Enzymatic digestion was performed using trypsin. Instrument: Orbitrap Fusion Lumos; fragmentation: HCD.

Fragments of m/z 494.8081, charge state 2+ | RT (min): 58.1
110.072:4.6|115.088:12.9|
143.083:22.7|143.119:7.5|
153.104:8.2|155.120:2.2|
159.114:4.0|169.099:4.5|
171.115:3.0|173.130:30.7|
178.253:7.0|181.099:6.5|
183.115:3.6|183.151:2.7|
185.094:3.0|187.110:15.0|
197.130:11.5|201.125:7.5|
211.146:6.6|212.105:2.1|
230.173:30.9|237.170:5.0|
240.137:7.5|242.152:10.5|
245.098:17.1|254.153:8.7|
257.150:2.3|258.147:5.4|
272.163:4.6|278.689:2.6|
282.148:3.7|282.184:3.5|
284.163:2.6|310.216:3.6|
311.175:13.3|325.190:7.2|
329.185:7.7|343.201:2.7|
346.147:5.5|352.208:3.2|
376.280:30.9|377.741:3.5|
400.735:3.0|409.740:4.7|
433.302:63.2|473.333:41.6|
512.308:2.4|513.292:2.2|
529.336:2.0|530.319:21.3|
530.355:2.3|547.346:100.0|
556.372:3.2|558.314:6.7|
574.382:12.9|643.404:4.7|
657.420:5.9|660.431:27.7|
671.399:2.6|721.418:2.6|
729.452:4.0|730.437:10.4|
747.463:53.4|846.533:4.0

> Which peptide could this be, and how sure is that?
AAVSLNGK(tmt) (0.99)

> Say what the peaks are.
  115.088 a(2)+
  143.083 b(2)+
  143.119 AV-CO internal
  159.114 VS-CO internal
  169.099 VS-H2O internal
  171.115 AV internal
  173.130 SL-CO internal
  183.115 SL-H2O internal
  187.110 VS internal
  201.125 SL internal
  230.173 cleaved tag
  240.137 AVS-H2O internal
  242.152 b(3)+
  258.147 AVS internal
  311.175 b(4)-H2O+
  329.185 b(4)+
  376.280 y(1)+
  433.302 y(2)+
  529.336 y(3)-H2O+
  530.319 y(3)-NH3+
  547.346 y(3)+
  643.404 y(4)-NH3+
  660.431 y(4)+
  729.452 y(5)-H2O+
  730.437 y(5)-NH3+
  747.463 y(5)+
  846.533 y(6)+

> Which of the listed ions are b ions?
b2, b3 and b4.